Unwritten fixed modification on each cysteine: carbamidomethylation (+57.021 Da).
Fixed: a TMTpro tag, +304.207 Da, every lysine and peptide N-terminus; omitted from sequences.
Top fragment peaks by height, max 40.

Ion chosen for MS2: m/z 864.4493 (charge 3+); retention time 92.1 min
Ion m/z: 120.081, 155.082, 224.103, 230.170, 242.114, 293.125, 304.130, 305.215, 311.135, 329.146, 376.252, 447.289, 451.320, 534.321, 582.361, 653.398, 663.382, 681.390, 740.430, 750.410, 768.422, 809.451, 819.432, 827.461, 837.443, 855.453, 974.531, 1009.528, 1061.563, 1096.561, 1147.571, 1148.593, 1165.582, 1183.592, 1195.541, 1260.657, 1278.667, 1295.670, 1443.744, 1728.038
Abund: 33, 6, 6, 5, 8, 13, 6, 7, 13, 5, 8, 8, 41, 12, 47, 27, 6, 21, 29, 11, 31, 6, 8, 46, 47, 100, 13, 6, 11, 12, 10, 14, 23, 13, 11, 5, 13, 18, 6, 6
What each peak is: 451.320 = y1+ | 582.361 = y2+ | 653.398 = y3+ | 740.430 = y4+ | 827.461 = y5+ | 974.531 = y6+ | 1061.563 = y7+ | 1148.593 = y8+ | 1295.670 = y9+ | 376.252 = b1+ | 447.289 = b2+ | 534.321 = b3+ | 681.390 = b4+ | 768.422 = b5+ | 855.453 = b6+ | 1009.528 = b8+ | 1096.561 = b9+ | 1183.592 = b10+ | 1443.744 = b12+ | 809.451 = y5-H2O+ | 663.382 = b4-H2O+ | 750.410 = b5-H2O+ | 837.443 = b6-H2O+ | 1165.582 = b10-H2O+ | 1278.667 = b11-H2O+ | 155.082 = int PG | 224.103 = int SPG-H2O | 242.114 = int SPG | 329.146 = int SSPG | 120.081 = immonium F | 305.215 = intact tag
Call: AASFSSPGSSLFSSFSSAMK
Match probability: 0.99
Mods: only the fixed ones
Elemental formula: C103[13C]14H181N23[15N]4O36S
Monoisotopic mass: 2590.3234 Da
Intensity explained: 89%
Bonds covered: 18 of 19
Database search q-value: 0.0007
Species: Rattus norvegicus
Neutral mass: 2590.326 Da
Termini: one end was not made by the enzyme
Residues whose order the peaks leave open: P7-G8

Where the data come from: organism=Rattus norvegicus. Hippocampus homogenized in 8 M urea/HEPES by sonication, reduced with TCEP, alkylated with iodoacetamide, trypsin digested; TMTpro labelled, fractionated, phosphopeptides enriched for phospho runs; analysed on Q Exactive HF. Experimental condition: material: hippocampus; time: aged (70 weeks old at start); tmt mix: ethanol gavage and water gavage rats; fraction: 20. The digest was prepared with trypsin. Spectrometer: Q Exactive HF.